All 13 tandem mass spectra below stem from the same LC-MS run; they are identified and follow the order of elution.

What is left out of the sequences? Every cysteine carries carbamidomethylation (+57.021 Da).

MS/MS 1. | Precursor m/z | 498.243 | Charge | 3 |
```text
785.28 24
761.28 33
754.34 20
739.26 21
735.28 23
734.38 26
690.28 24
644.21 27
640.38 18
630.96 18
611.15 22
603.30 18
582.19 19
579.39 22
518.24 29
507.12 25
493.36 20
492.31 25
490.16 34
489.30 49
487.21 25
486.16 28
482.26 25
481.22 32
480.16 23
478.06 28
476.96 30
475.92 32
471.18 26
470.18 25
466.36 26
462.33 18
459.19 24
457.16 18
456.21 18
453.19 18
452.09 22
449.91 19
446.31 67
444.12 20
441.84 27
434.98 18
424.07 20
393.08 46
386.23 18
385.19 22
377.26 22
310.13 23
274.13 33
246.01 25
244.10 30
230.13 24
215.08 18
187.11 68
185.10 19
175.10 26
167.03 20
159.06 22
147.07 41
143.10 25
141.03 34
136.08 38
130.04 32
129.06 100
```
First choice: DVTDTAEASGSSKPK
ID confidence: almost certain, 99%
Runners-up: n/a
Intensity explained: 26%
Peak identities:
m/z 129.06: y1-H2O
m/z 147.07: y1
m/z 187.11: a2
m/z 215.08: b2
m/z 244.10: y2
m/z 393.08: b8-H2O(2+) or y12(3+)
m/z 459.19: y4
m/z 481.22: y10(2+)
m/z 492.31: precursor-H2O(3+)
m/z 603.30: y6 or b6
m/z 690.28: y7
m/z 761.28: y8

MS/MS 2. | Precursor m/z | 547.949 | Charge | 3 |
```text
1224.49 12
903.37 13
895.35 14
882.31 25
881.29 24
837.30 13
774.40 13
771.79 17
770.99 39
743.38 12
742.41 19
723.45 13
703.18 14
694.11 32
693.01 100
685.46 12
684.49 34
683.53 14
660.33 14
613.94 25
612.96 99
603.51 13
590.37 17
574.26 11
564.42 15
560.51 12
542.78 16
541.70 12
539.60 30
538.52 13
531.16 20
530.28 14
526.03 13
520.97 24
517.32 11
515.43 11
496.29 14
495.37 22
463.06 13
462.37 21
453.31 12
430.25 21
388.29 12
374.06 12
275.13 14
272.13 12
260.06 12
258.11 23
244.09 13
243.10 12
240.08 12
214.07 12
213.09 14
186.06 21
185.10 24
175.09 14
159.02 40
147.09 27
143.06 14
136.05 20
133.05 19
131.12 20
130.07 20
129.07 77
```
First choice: TGVCPSHESLGELKK
ID confidence: almost certain, 99%
Runners-up: n/a
Intensity explained: 46%
Peak identities:
m/z 129.07: y1-H2O
m/z 147.09: y1
m/z 159.02: b2
m/z 240.08: b3-H2O
m/z 275.13: y2
m/z 388.29: y3
m/z 462.37: y12(3+)
m/z 495.37: y13(3+)
m/z 517.32: y4
m/z 520.97: y9(2+)
m/z 564.42: y10(2+)
m/z 574.26: y5
m/z 612.96: y11(2+)
m/z 684.49: b13(2+)
m/z 693.01: y12(2+)
m/z 742.41: y13(2+)
m/z 770.99: y14(2+)
m/z 774.40: y7
m/z 903.37: y8
m/z 1224.49: y11

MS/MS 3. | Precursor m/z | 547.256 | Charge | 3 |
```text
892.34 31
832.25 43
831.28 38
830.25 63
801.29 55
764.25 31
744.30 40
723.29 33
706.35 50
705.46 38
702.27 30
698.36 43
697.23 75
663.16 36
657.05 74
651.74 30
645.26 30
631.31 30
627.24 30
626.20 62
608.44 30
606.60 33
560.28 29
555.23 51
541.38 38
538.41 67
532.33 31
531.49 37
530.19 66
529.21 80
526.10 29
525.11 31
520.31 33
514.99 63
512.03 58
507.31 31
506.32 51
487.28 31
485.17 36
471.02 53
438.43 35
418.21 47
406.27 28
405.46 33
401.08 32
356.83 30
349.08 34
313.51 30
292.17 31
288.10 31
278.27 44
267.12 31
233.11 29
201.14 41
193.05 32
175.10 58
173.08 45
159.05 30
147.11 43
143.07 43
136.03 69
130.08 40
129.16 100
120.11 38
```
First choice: HEAFETDLAAHQDR
ID confidence: almost certain, 99%
Runners-up: n/a
Intensity explained: 24%
Peak identities:
m/z 120.11: immonium F
m/z 175.10: y1
m/z 267.12: b2
m/z 418.21: y3
m/z 485.17: b4
m/z 541.38: precursor-H2O(3+)
m/z 555.23: y4
m/z 626.20: y5
m/z 627.24: y5+i
m/z 651.74: y11(2+)
m/z 697.23: y6
m/z 698.36: y6+i
m/z 830.25: b7
m/z 831.28: b7+i

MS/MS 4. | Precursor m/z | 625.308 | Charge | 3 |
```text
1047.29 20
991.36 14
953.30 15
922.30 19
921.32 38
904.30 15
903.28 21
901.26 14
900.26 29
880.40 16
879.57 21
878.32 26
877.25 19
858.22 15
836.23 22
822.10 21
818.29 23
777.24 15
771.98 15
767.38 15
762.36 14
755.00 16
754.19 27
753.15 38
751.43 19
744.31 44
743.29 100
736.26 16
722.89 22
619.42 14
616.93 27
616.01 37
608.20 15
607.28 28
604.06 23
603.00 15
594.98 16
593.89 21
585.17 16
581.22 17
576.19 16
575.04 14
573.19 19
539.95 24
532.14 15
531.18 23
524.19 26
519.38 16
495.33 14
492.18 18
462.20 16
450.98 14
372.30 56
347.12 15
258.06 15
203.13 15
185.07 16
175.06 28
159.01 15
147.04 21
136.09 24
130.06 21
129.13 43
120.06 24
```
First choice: KNEFGDETPIPDGGKGGR
ID confidence: highly likely, 90%
Runners-up: n/a
Intensity explained: 28%
Peak identities:
m/z 120.06: immonium F
m/z 175.06: y1
m/z 372.30: y8(2+) or b3
m/z 531.18: y6
m/z 576.19: b5
m/z 619.42: precursor-H2O(3+)
m/z 743.29: y8
m/z 744.31: y8+i
m/z 822.10: b16(2+)
m/z 903.28: b8-H2O
m/z 921.32: b8
m/z 922.30: b8+i

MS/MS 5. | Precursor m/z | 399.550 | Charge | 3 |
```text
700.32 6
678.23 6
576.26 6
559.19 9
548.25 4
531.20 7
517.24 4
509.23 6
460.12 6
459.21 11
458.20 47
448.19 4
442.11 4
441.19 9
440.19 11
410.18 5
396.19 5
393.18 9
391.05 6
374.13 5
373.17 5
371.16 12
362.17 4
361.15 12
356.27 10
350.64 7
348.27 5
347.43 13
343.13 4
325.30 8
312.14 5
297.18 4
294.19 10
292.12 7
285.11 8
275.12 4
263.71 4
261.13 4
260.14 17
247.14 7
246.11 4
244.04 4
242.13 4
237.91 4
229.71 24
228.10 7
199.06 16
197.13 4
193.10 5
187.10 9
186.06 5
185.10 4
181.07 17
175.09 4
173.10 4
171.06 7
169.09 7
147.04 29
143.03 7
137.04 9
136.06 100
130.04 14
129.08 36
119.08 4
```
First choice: YQVQGYPTIK
ID confidence: almost certain, 99%
Runners-up: n/a
Intensity explained: 51%
Peak identities:
m/z 129.08: y1-H2O
m/z 136.06: immonium Y
m/z 147.04: y1
m/z 181.07: y3(2+)
m/z 229.71: y4(2+)
m/z 260.14: y2
m/z 292.12: b2
m/z 361.15: y3
m/z 391.05: b3
m/z 440.19: y4-H2O
m/z 458.20: y4
m/z 459.21: y4+i
m/z 576.26: b5
m/z 678.23: y6

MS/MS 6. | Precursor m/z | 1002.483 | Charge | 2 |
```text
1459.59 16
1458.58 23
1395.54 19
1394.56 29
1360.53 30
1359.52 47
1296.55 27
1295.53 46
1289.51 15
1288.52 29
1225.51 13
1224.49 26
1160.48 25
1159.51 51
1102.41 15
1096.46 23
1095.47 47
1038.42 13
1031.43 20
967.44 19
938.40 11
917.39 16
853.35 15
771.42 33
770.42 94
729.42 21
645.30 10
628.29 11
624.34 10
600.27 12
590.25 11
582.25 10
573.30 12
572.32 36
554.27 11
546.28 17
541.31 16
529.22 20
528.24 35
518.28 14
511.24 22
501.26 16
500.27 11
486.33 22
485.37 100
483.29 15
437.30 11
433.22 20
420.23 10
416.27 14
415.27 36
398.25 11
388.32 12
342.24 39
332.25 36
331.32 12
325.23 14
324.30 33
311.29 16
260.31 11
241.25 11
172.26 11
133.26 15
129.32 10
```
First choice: NGCTIVAEGANM(+15.99)PTSPGAIK
ID confidence: almost certain, 99%
Runners-up: n/a
Intensity explained: 48%
Peak identities:
m/z 388.32: y4
m/z 433.22: b4
m/z 485.37: y5
m/z 486.33: y5+i
m/z 528.24: b5-H2O
m/z 546.28: b5
m/z 554.27: y6-H2O
m/z 572.32: y6
m/z 573.30: y6+i
m/z 628.29: b6-NH3
m/z 645.30: b6
m/z 770.42: y8
m/z 771.42: y8+i
m/z 917.39: y9
m/z 1031.43: y10
m/z 1102.41: y11
m/z 1159.51: y12
m/z 1160.48: y12+i
m/z 1288.52: y13
m/z 1289.51: y13+i
m/z 1359.52: y14
m/z 1360.53: y14+i
m/z 1458.58: y15
m/z 1459.59: y15+i

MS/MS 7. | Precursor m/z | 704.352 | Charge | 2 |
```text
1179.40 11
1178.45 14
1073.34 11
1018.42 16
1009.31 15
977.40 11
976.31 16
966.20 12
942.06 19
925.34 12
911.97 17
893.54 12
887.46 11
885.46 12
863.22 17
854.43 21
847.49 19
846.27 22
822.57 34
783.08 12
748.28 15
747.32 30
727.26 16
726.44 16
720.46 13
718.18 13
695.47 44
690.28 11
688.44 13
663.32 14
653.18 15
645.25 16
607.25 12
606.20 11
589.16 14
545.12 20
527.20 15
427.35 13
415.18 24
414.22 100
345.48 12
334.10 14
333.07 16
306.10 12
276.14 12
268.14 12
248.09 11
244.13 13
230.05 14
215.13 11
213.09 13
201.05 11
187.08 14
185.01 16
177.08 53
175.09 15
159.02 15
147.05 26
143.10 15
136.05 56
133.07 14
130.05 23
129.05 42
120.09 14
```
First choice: QTCGDVGYIPGLK
ID confidence: almost certain, 99%
Runners-up: n/a
Intensity explained: 44%
Peak identities:
m/z 129.05: y1-H2O
m/z 136.05: immonium Y
m/z 147.05: y1
m/z 230.05: b2
m/z 414.22: y4
m/z 415.18: y4+i
m/z 527.20: y5
m/z 545.12: b5-NH3
m/z 690.28: y6
m/z 695.47: precursor-H2O(2+)
m/z 718.18: b7
m/z 747.32: y7
m/z 748.28: y7+i
m/z 846.27: y8
m/z 863.22: b8-H2O
m/z 976.31: b9-H2O
m/z 977.40: b9-H2O+i
m/z 1018.42: y10
m/z 1073.34: b10-H2O
m/z 1178.45: y11
m/z 1179.40: y11+i

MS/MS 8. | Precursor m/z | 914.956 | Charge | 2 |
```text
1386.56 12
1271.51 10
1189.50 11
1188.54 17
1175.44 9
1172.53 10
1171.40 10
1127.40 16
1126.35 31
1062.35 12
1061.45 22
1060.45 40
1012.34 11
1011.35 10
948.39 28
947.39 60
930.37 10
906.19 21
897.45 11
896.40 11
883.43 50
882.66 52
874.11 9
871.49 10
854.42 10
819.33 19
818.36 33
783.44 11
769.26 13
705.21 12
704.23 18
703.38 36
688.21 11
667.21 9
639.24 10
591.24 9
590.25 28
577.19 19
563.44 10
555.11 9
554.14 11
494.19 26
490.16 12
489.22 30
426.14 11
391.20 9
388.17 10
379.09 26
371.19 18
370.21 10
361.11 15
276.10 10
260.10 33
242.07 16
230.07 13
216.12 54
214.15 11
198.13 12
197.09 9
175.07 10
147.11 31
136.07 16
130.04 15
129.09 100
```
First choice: SKYDM(+15.99)QIEDLTTQLK
ID confidence: almost certain, 99%
Runners-up: n/a
Intensity explained: 66%
Peak identities:
m/z 129.09: y1-H2O
m/z 136.07: immonium Y
m/z 147.11: y1
m/z 198.13: b2-H2O
m/z 216.12: b2
m/z 242.07: y2-H2O
m/z 260.10: y2
m/z 361.11: b3-H2O
m/z 370.21: y3-H2O
m/z 371.19: y3-NH3
m/z 379.09: b3
m/z 388.17: y3
m/z 489.22: y4
m/z 490.16: y4+i
m/z 494.19: b4
m/z 590.25: y5
m/z 591.24: y5+i
m/z 703.38: y6
m/z 704.23: y6+i
m/z 769.26: b6
m/z 818.36: y7
m/z 819.33: y7+i
m/z 871.49: y14(2+)
m/z 930.37: y8-NH3
m/z 947.39: y8
m/z 948.39: y8+i
m/z 1011.35: b8
m/z 1060.45: y9
m/z 1061.45: y9+i
m/z 1126.35: b9
m/z 1127.40: b9+i
m/z 1188.54: y10
m/z 1189.50: y10+i

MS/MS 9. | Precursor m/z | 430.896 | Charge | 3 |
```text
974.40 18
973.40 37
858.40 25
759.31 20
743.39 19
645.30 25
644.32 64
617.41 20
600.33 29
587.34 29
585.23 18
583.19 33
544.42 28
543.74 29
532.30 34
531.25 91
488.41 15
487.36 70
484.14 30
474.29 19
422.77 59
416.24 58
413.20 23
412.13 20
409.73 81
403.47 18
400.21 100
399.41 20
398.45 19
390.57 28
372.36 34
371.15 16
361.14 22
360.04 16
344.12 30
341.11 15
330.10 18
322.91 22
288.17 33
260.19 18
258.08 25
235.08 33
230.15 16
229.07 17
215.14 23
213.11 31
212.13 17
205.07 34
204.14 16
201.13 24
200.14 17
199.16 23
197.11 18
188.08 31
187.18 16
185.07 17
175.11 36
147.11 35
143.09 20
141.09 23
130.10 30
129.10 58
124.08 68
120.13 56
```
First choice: GM(+15.99)IDDVLDKIR
ID confidence: almost certain, 99%
Runners-up: n/a
Intensity explained: 34%
Peak identities:
m/z 175.11: y1
m/z 205.07: b2
m/z 288.17: y2
m/z 322.91: y5(2+)
m/z 372.36: y6(2+)
m/z 412.13: y10(3+)
m/z 416.24: y3
m/z 487.36: y8(2+)
m/z 531.25: y4
m/z 532.30: y4+i
m/z 543.74: y9(2+)
m/z 617.41: y10(2+)
m/z 644.32: y5
m/z 645.30: y5+i
m/z 743.39: y6
m/z 858.40: y7
m/z 973.40: y8
m/z 974.40: y8+i

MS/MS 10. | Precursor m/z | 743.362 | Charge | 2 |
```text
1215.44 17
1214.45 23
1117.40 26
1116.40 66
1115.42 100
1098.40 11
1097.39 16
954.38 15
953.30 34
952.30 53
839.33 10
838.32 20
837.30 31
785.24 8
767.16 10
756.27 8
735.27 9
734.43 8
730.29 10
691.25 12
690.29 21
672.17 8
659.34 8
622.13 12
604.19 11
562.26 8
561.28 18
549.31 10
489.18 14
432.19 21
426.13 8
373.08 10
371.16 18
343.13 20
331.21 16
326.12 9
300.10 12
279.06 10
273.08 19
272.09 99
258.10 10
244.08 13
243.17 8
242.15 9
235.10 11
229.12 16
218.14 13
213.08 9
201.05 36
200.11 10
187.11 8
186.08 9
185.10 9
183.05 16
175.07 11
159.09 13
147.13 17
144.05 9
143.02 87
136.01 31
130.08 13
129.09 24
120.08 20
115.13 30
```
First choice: AAEVYDFEETLAK
ID confidence: almost certain, 99%
Runners-up: n/a
Intensity explained: 68%
Peak identities:
m/z 115.13: a2
m/z 120.08: immonium F
m/z 129.09: y1-H2O
m/z 136.01: immonium Y
m/z 143.02: b2
m/z 147.13: y1
m/z 200.11: y2-H2O
m/z 201.05: y2-NH3
m/z 218.14: y2
m/z 244.08: a3
m/z 272.09: b3
m/z 331.21: y3
m/z 343.13: a4
m/z 371.16: b4
m/z 432.19: y4
m/z 561.28: y5
m/z 562.26: y5+i
m/z 690.29: y6
m/z 691.25: y6+i
m/z 734.43: precursor-H2O(2+)
m/z 837.30: y7
m/z 838.32: y7+i
m/z 952.30: y8
m/z 953.30: y8+i
m/z 1115.42: y9
m/z 1116.40: y9+i
m/z 1214.45: y10
m/z 1215.44: y10+i

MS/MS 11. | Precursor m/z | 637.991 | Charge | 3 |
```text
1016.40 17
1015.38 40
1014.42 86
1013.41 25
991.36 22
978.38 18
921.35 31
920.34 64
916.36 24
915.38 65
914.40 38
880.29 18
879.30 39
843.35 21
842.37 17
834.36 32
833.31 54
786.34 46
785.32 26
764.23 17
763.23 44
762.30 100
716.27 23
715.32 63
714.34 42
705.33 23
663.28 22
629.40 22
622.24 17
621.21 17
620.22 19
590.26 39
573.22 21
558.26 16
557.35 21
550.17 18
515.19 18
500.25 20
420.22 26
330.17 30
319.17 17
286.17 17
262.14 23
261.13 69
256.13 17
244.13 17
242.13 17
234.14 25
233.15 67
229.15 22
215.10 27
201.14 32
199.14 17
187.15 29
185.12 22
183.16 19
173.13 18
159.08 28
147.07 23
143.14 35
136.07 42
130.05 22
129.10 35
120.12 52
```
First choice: LTDLGYTDLSAGDGLTATK
ID confidence: almost certain, 99%
Runners-up: n/a
Intensity explained: 38%
Peak identities:
m/z 129.10: y1-H2O
m/z 136.07: immonium Y
m/z 147.07: y1
m/z 187.15: a2
m/z 215.10: b2
m/z 319.17: y3
m/z 330.17: b3
m/z 420.22: y4
m/z 500.25: b5
m/z 515.19: y5-H2O
m/z 573.22: y6-NH3
m/z 590.26: y6
m/z 663.28: b6
m/z 705.33: y7
m/z 762.30: y8
m/z 763.23: y8+i
m/z 833.31: y9
m/z 834.36: y9+i
m/z 879.30: b8
m/z 880.29: b8+i
m/z 920.34: y10
m/z 921.35: y10+i

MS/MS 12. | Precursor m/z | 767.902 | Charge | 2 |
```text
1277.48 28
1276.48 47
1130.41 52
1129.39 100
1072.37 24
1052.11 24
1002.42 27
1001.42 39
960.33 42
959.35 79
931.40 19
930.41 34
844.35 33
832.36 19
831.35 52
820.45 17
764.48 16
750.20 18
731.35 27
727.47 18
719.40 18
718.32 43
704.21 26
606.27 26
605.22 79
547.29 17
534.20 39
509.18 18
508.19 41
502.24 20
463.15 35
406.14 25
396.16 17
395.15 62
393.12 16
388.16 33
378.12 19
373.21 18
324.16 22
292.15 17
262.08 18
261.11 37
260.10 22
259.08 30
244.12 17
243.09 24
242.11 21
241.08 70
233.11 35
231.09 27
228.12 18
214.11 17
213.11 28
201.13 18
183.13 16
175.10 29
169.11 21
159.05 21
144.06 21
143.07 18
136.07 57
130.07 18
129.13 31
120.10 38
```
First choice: (+42.01)-AEYQAVILAAGSGSR
ID confidence: almost certain, 99%
Runners-up: n/a
Intensity explained: 37%
Peak identities:
m/z 136.07: immonium Y
m/z 175.10: y1
m/z 243.09: b2
m/z 262.08: y2
m/z 378.12: a3
m/z 388.16: b3-H2O or y4-H2O
m/z 406.14: y4 or b3
m/z 463.15: y5
m/z 534.20: y6 or b4
m/z 605.22: y7 or b5
m/z 704.21: b6
m/z 718.32: y8
m/z 719.40: y8+i
m/z 831.35: y9
m/z 832.36: y9+i
m/z 930.41: y10
m/z 931.40: y10+i
m/z 1001.42: y11 or b9
m/z 1072.37: b10
m/z 1129.39: y12 or b11

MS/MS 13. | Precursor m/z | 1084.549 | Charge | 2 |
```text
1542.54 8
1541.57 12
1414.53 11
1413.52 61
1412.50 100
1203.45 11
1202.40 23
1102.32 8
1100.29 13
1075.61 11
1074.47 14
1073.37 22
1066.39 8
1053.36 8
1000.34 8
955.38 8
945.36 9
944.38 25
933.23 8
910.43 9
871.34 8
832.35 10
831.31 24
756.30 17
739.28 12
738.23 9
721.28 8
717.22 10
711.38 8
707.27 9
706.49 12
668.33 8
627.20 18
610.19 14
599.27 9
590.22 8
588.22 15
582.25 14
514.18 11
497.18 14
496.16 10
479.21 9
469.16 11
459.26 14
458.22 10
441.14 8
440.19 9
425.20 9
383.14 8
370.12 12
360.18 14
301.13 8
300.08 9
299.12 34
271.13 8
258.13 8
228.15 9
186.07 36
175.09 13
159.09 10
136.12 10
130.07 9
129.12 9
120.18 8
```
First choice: ANIASGLEPIEEINEEVANR
ID confidence: almost certain, 99%
Runners-up: n/a
Intensity explained: 66%
Peak identities:
m/z 175.09: y1
m/z 186.07: b2
m/z 299.12: b3
m/z 360.18: y3
m/z 370.12: b4
m/z 440.19: b5-NH3
m/z 459.26: y4
m/z 496.16: b6-H2O
m/z 497.18: b6-NH3
m/z 514.18: b6
m/z 588.22: y5
m/z 599.27: a7
m/z 610.19: b7-NH3
m/z 627.20: b7
m/z 717.22: y6
m/z 738.23: b8-H2O
m/z 739.28: b8-NH3
m/z 756.30: b8
m/z 831.31: y7
m/z 832.35: y7+i
m/z 944.38: y8
m/z 945.36: y8+i
m/z 1073.37: y9
m/z 1074.47: y9+i
m/z 1202.40: y10
m/z 1203.45: y10+i
m/z 1412.50: y12
m/z 1413.52: y12+i
m/z 1541.57: y13
m/z 1542.54: y13+i

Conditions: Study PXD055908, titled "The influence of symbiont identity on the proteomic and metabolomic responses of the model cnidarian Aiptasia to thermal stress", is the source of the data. Species: Exaiptasia diaphana. Sample details: material: host tissue fraction (symbionts removed). The proteins were cleaved with trypsin. Spectra were recorded on Orbitrap Fusion Lumos using HCD fragmentation. MS2 resolution: low (0.5 m/z tolerance).